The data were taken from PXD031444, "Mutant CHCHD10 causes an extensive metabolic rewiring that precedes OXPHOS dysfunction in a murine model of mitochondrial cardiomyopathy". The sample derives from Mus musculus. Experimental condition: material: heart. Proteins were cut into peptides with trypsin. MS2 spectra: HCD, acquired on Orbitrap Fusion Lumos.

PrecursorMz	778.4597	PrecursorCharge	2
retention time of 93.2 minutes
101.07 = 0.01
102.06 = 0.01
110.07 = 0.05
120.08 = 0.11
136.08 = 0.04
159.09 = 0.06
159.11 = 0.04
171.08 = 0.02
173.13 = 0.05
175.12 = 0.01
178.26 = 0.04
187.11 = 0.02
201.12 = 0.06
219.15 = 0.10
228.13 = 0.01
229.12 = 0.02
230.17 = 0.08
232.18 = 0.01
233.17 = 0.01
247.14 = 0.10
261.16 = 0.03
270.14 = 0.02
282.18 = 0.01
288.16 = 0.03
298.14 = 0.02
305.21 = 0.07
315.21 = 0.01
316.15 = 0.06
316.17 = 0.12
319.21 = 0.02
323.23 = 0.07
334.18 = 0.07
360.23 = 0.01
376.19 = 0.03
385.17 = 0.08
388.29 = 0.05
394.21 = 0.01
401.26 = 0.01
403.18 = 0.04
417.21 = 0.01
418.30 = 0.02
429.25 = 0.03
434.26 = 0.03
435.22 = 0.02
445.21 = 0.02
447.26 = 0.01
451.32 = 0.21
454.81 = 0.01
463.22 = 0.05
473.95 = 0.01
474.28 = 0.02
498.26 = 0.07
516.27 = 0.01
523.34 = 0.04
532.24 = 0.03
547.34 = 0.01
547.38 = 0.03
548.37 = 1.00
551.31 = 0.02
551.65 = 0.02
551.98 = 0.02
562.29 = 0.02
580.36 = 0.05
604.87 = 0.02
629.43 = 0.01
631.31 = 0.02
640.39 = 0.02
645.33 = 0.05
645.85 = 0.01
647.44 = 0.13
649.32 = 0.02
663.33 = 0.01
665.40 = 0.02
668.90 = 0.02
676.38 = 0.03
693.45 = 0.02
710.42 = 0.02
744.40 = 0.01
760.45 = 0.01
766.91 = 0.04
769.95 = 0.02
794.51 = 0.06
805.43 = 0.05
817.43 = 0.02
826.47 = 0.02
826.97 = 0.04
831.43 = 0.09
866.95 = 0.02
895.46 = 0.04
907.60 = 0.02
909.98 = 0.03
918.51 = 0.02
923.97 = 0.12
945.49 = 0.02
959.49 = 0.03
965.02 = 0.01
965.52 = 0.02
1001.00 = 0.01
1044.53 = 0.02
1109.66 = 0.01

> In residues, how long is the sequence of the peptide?
A total of 11 residues.

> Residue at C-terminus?
Lysine, written K.

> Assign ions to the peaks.
120.08 = imm F, 159.11 = VS-CO internal, 173.13 = SI-CO internal, 187.11 = VS internal, 201.12 = SI internal, 219.15 = a(2), 229.12 = DL internal, 233.17 = LF-CO internal, 247.14 = b(2), 261.16 = LF internal, 270.14 = SIS-H2O internal, 288.16 = SIS internal, 298.14 = ISD-H2O internal, 305.21 = intact tag, 316.15 = ISD internal, 316.17 = b(3)-H2O, 334.18 = b(3), 360.23 = LFV internal, 376.19 = DLF internal, 403.18 = SISD internal, 429.25 = b(4)-H2O, 447.26 = b(4), 451.32 = y(1), 463.22 = SDLF internal, 548.37 = y(2), 629.43 = y(3)-H2O, 631.31 = b(6)-H2O, 647.44 = y(3), 649.32 = b(6), 769.95 = prec-NH3(2+), 794.51 = y(4), 907.60 = y(5), 1109.66 = y(7)

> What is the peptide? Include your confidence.
FVSISDLFVPK[+304.2071] - 99%

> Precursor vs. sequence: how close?
Calc. m/z 778.4564, error +4.3 ppm.

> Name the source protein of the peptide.
Rab GDP dissociation inhibitor beta (Gdi2, Q61598), residues 380 to 390.

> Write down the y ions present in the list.
y1, y2, y3, y4, y5 and y7.